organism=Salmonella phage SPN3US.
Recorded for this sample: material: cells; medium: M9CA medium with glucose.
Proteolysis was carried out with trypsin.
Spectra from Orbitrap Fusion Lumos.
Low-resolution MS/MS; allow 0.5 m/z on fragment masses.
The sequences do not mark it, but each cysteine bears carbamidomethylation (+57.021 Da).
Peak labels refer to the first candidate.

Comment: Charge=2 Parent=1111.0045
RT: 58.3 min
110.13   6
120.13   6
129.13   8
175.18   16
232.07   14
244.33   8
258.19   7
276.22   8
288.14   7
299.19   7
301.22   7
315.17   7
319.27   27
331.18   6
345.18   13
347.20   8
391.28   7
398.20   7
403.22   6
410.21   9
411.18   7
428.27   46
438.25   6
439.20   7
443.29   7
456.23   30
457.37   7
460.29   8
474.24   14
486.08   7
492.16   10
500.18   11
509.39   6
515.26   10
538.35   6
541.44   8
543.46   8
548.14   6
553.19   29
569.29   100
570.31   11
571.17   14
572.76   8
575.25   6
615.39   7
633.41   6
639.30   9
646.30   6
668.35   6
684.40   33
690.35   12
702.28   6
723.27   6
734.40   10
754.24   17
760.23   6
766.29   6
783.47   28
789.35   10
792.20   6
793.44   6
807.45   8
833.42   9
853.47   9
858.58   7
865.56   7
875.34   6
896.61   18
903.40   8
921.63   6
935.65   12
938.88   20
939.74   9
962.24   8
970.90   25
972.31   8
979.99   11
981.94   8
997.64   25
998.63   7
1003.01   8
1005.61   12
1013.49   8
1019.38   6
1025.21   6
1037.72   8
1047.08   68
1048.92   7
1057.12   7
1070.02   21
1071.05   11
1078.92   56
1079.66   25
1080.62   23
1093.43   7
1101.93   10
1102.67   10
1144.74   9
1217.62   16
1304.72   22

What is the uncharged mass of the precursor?
With 1.00728 as the proton mass, (m/z − 1.00728) × 2 = 2219.994 Da.

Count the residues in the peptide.
Length: 20 residues.

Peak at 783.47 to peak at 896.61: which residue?
gap=113.14; residue=leucine or isoleucine (L/I); residue mass=113.08

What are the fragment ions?
175.18 -> y1; 319.27 -> y3; 456.23 -> y4; 569.29 -> y5; 684.40 -> y6; 783.47 -> y7; 896.61 -> y8; 997.64 -> y9; 1144.74 -> y10; 572.76 -> y10++; 734.40 -> y13++; 865.56 -> y15++; 1003.01 -> y18++; 288.14 -> b3; 345.18 -> b4; 492.16 -> b5; 639.30 -> b6; 754.24 -> b7; 853.47 -> b8; 301.22 -> y3-H2O; 438.25 -> y4-H2O; 439.20 -> y4-NH3; 474.24 -> b5-H2O; 1101.93 -> parent-H2O++; 110.13 -> imm(H); 120.13 -> imm(F); 457.37 -> y4 isotope; 570.31 -> y5 isotope; 998.63 -> y9 isotope

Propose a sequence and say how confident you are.
TDAGM(ox)FDVSHM(ox)TIVDLHGSR
Assignment confidence: very high, 99%

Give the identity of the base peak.
The m/z 569.29 peak is y5, meaning the last 5 residues (LHGSR), charge 1+.

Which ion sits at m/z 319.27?
Ion y3 is the peak at m/z 319.27: the last 3 residues (GSR), charge 1+.

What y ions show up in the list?
y1, y3, y4, y5, y6, y7, y8, y9, y10, y13, y15 and y18.

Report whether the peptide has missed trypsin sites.
Missed cleavages: none.